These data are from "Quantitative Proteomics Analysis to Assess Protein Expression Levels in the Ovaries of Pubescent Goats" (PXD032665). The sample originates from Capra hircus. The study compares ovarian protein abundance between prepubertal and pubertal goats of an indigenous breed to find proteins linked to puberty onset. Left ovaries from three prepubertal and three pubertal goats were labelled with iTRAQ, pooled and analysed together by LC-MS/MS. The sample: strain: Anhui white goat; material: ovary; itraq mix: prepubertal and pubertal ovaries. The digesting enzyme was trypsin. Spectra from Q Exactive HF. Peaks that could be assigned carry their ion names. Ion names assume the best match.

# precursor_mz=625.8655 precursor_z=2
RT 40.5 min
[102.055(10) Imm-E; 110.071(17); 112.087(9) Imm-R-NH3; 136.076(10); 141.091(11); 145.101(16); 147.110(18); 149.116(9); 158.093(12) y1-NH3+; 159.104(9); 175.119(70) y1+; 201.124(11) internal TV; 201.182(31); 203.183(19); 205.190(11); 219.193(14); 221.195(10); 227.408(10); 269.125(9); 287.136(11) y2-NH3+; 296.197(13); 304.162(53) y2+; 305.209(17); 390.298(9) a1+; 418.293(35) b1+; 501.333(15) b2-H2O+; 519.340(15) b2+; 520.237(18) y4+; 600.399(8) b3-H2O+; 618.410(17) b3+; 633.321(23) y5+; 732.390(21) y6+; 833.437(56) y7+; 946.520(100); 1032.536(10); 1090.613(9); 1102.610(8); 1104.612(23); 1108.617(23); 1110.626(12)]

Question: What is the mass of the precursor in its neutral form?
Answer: That works out to 1249.716 Da: (m/z − 1.00728) × 2.

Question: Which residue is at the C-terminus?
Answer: R = arginine.

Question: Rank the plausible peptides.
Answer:
1. [iTRAQ8plex]-LTVLSEER (99%)

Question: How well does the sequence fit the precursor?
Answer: The expected m/z is 625.8665, making the error -1.6 ppm.

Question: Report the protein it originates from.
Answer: Spectrin alpha chain, non-erythrocytic 1 (A0A8C2SGB4), residues 442 to 449 (shared; other genes: 4).